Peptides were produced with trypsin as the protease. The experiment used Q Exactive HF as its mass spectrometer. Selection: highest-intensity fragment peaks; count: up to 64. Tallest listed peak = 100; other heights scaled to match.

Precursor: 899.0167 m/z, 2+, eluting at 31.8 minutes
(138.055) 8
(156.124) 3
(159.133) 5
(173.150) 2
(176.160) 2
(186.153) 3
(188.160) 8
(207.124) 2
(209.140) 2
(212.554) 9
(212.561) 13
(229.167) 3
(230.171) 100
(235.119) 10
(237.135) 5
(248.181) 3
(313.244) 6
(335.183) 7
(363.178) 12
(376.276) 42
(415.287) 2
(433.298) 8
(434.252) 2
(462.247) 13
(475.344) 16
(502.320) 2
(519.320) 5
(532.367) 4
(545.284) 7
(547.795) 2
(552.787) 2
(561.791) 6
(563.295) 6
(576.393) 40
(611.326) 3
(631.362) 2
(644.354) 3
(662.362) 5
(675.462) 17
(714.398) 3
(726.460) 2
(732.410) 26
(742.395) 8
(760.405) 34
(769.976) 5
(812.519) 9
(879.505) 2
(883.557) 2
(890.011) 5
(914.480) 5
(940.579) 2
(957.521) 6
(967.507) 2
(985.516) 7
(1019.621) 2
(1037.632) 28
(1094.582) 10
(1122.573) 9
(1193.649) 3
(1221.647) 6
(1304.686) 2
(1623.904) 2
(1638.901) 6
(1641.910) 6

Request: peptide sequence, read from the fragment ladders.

The precursor at m/z 899.0167 with charge 2+ has a neutral mass of 1796.019 Da.

With water plus a proton (19.018) as the starting point, the y ladder from the C-terminus reads:
y1 376.276: +357.258 = K(+229.16)
y2 475.344: +99.068 = V
y3 576.393: +101.049 = T
y4 675.462: +99.069 = V
y5 812.519: +137.057 = H
y6 883.557: +71.038 = A
y7 940.579: +57.022 = G
y8 1037.632: +97.053 = P
Last y ion to whole peptide (MH+): 759.39 = a stretch of undetermined residues

b series from the N-terminal end, starting value H+ (1.007):
b ion 760.405: +759.398 = a stretch of undetermined residues
b ion 914.480: +154.075 = maybe G + P; order not shown
b ion 985.516: +71.036 = A
b ion 1122.573: +137.057 = H
b ion 1221.647: +99.074 = V
End of the b ladder to MH+ - H2O: 557.37 = a stretch of undetermined residues

From these steps alone: [759.398]PGAHVTVK(+229.16).

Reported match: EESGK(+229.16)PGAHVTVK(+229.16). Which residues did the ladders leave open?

Gap 759.398 -> EESGK(+229.16) (759.397)
Whole peptide: calculated 1796.020 Da, measured 1796.019.

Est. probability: 99%
Peak assignments: int. HV-CO (209.140), tag ion (230.171), int. HV (237.135), int. PGAH (363.178), y1 (376.276), int. GK(+229.16) (415.287), int. PGAHV (462.247), y2 (475.344), int. SGK(+229.16) (502.320), y8++ (519.320), b9-H2O++ (552.787), b9++ (561.791), int. PGAHVT (563.295), y3 (576.393), b10++ (611.326), int. ESGK(+229.16) (631.362), y4 (675.462), y10++ (726.460), a5 (732.410), b5-H2O (742.395), b5 (760.405), y11++ (769.976), y5 (812.519), y6 (883.557), precursor-H2O++ (890.011), b7 (914.480), y7 (940.579), a8 (957.521), b8-H2O (967.507), b8 (985.516), y8-H2O (1019.621), y8 (1037.632), a9 (1094.582), b9 (1122.573), a10 (1193.649), b10 (1221.647), b11-H2O (1304.686)